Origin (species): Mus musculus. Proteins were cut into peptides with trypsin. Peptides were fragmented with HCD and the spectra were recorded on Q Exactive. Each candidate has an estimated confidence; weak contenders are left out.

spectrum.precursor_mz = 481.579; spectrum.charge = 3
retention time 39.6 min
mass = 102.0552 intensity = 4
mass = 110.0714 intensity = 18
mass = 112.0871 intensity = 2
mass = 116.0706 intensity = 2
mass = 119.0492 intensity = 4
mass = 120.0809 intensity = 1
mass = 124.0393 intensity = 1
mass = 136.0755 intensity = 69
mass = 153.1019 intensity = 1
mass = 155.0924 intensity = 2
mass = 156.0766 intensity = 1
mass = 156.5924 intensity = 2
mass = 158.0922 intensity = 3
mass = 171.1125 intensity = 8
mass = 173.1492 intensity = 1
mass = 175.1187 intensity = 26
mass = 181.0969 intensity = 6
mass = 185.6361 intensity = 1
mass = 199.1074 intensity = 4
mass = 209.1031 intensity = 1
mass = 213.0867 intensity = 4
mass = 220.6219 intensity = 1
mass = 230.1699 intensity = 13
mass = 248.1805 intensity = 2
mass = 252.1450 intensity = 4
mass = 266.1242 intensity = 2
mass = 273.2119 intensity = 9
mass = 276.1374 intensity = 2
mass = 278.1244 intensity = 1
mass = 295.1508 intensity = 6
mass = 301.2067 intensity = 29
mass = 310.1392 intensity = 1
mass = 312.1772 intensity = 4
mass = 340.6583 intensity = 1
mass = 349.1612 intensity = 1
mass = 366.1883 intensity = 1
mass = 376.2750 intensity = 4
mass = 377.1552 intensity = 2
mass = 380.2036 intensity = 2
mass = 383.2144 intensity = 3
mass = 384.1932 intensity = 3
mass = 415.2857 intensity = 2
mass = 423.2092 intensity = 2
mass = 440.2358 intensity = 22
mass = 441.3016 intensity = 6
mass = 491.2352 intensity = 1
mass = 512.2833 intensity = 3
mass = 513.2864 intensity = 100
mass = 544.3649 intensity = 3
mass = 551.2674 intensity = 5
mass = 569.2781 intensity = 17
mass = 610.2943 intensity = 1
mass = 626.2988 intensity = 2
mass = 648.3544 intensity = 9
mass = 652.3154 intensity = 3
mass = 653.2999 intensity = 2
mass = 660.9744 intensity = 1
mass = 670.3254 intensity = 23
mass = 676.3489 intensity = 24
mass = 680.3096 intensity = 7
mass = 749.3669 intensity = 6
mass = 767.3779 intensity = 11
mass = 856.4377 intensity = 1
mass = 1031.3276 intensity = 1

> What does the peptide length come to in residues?
Residue count: 11.

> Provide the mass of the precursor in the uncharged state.
(m/z − 1.00728) × 3 = 1441.715 Da.

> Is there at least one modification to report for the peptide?
Affirmative: a TMT 6/10/11-plex tag on the N-terminus.

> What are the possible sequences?
[+229.1629]-APDYPTEGAHR
Confidence: confident, 99%

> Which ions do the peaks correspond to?
102.0552 immonium E, 110.0714 immonium H, 112.0871 immonium R-NH3, 136.0755 immonium Y, 156.5924 y2²⁺, 158.0922 y1-NH3, 171.1125 PT-CO internal, 175.1187 y1, 181.0969 PT-H2O internal, 199.1074 PT internal, 209.1031 AH internal, 213.0867 PD internal, 220.6219 y4²⁺, 230.1699 whole tag, 266.1242 GAH internal, 273.2119 a1, 276.1374 y5-H2O²⁺, 295.1508 y2-NH3, 301.2067 b1, 312.1772 y2, 349.1612 y9³⁺, 366.1883 y3-NH3, 383.2144 y3, 384.1932 y7²⁺, 423.2092 y4-NH3, 440.2358 y4, 513.2864 b3, 551.2674 y5-H2O, 569.2781 y5, 648.3544 a4, 652.3154 y6-H2O, 653.2999 y6-NH3, 670.3254 y6, 676.3489 b4, 749.3669 y7-H2O, 767.3779 y7, 856.4377 b6-H2O